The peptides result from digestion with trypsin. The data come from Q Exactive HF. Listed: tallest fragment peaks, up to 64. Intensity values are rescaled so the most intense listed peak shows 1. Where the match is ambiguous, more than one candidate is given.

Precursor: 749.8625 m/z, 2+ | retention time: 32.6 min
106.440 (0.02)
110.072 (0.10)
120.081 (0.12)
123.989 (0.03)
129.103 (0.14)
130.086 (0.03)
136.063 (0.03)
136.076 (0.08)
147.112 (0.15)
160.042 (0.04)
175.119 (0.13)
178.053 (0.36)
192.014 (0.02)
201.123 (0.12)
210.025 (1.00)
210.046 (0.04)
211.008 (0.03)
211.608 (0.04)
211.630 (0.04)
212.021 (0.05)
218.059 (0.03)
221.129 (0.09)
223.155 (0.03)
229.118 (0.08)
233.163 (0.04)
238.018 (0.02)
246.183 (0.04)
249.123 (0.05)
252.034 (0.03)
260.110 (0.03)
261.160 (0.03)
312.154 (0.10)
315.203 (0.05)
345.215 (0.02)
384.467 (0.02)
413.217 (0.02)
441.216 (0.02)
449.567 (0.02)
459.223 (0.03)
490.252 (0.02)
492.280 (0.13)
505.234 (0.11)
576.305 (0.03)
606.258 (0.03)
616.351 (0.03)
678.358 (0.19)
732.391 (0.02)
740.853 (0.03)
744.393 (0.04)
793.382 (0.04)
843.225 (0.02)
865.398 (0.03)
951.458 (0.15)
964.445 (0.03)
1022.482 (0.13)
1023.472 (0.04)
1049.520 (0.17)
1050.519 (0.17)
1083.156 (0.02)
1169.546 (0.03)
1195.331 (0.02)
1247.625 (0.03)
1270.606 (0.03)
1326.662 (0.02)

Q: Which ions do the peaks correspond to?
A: 147.11 (y1 +K), 315.20 (y3 +PA), 678.36 (y6 +PEH), 793.38 (y7 +D), 951.46 (y9 +SA), 1022.48 (y10 +A), 1169.55 (y11 +F), 1270.61 (y12 +T), 229.12 (b2 +EV), 129.10 (y1-H2O), 130.09 (y1-NH3), 312.15 (b3-H2O), 459.22 (b4-H2O), 201.12 (a2), 740.85 (parent-H2O^2), 110.07 (immonium H), 120.08 (immonium F)

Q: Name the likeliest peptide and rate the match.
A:
* EVTFASADPEHPAK 99%

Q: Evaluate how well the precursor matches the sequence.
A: Calculated m/z: 749.8623; error: +0.3 ppm.

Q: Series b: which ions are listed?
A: b2.

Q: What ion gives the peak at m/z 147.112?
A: Ion: y1. m/z: 147.112. Corresponds to the last residue (K), charge 1+.